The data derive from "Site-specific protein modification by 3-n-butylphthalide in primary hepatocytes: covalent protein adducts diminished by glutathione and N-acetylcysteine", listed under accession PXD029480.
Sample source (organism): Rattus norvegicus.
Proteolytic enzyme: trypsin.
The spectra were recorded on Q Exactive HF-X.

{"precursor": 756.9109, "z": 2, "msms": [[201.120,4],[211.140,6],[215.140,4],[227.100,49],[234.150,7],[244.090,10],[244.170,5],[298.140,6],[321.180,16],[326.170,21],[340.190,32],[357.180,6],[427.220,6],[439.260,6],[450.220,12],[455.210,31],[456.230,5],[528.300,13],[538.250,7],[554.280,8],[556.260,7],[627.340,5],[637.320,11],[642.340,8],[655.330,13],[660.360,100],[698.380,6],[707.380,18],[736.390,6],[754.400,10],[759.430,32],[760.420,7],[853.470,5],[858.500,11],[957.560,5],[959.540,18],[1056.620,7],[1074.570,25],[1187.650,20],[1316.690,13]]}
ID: VPELDTVVPLESSK
Estimated confidence: 99%
Close rivals: none
Modifications: none | Explained intensity: 70% | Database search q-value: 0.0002 | Residues the ladder does not order: P9-L10, S12-K14
Interpreted peaks:
- 321.180: y3
- 326.170: b3
- 340.190: PEL internal
- 427.220: PLES internal
- 439.260: b4
- 450.220: y4
- 554.280: b5
- 556.260: PELDT internal
- 627.340: a6
- 637.320: b6-H2O
- 642.340: y6-H2O
- 655.330: b6
- 660.360: y6
- 698.380: y13-H2O^2+
- 707.380: y13^2+
- 736.390: b7-H2O
- 754.400: b7
- 759.430: y7
- 853.470: b8
- 858.500: y8
- 959.540: y9
- 1074.570: y10
- 1187.650: y11
- 1316.690: y12